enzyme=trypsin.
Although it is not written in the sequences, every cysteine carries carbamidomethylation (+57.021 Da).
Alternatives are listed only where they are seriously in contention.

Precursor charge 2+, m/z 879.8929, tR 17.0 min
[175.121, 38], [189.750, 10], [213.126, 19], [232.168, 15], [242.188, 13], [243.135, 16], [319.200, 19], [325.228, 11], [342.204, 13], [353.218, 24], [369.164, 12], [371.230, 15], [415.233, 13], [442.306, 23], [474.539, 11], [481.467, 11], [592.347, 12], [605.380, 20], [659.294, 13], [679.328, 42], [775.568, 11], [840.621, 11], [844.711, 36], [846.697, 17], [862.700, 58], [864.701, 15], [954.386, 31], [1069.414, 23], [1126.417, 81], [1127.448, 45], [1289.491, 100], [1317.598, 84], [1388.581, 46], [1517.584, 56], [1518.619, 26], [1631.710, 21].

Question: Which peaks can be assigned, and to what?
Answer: 175.12 (y1); 242.19 (b2); 243.14 (int. LE); 342.20 (int. LEV); 353.22 (b3-H2O); 371.23 (b3); 679.33 (y5); 954.39 (y7); 1069.41 (y8); 1126.42 (y9); 1289.49 (y10); 1388.58 (y11); 1517.58 (y12)

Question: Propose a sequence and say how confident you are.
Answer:
- KLEVYGDCDNFQDR (confidence 98%)